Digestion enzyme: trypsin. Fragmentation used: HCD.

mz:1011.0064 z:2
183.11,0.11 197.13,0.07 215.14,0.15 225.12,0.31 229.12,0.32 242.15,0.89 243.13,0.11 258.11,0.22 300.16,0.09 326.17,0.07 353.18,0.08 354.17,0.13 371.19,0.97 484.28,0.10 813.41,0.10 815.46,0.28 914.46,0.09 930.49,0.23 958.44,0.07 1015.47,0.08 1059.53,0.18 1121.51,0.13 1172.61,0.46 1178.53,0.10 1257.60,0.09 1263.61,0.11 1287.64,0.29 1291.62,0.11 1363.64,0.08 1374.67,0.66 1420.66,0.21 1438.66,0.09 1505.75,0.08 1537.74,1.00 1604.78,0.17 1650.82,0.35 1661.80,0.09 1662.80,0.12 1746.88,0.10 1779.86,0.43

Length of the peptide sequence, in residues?
Its length is 17 residues.

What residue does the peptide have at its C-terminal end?
Residue: valine (V).

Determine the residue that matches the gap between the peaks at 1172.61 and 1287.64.
The spacing of 115.03 matches aspartate (D), whose residue mass is 115.03.

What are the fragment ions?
{"215.14": "internal-EI-CO", "225.12": "b2-NH3+", "229.12": "y2-H2O+", "242.15": "b2+", "243.13": "internal-EI", "258.11": "internal-QE", "300.16": "internal-LEG", "353.18": "b3-H2O+", "354.17": "b3-NH3+", "371.19": "b3+", "484.28": "b4+", "815.46": "y7+", "930.49": "y8+", "1059.53": "y9+", "1172.61": "y10+", "1287.64": "y11+", "1374.67": "y12+", "1537.74": "y13+", "1604.78": "b13+", "1650.82": "y14+", "1661.80": "b14+", "1662.80": "b14+ 13C", "1779.86": "y15+"}

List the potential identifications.
#1 LQEIYSDLEDRLEGIEV	0.99

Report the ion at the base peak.
m/z 1537.74, ion y13+, the last 13 residues (YSDLEDRLEGIEV), charge 1+.

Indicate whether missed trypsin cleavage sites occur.
The missed-cleavage count is 1, with no cut after R11.

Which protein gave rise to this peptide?
magnesium chelatase (CT1955, H2VFJ5), residues 1279 to 1295.